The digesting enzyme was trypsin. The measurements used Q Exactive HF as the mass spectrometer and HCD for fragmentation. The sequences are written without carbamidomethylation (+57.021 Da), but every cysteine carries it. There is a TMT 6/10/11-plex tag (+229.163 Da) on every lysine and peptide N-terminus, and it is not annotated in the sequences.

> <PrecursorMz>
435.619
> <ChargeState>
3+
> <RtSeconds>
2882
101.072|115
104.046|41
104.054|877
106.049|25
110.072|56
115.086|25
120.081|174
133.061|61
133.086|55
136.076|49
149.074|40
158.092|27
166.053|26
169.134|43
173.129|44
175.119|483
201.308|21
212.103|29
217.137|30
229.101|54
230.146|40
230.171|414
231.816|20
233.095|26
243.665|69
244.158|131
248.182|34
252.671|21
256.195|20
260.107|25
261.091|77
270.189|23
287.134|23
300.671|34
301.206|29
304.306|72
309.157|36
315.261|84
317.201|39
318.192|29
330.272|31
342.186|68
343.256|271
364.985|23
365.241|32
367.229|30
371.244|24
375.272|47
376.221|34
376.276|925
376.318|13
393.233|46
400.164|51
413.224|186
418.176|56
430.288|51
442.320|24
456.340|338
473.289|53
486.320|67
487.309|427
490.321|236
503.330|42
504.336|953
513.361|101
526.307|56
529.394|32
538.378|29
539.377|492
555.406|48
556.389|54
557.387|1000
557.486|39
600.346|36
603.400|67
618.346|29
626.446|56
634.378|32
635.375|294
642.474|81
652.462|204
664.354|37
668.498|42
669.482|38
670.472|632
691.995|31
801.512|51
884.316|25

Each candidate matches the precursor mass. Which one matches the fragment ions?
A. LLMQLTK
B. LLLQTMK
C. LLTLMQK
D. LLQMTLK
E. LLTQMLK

C, i.e. LLTLMQK.

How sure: confident
Assignments: b3 557.39, y2 504.34, y1 376.28, Imm-M 104.05, b4 670.47, b3-18 539.38, y2-17 487.31, intact tag 230.17, b2 456.34, y3 635.38, b1 343.26, b4-18 652.46, y2-17^2 244.16, Imm-Q 101.07, a1 315.26, a4 642.47, y6-17^2 473.29, b5 801.51, a3 529.39, y3-17 618.35, y3^2 318.19, int. MQ 260.11, y2^2 252.67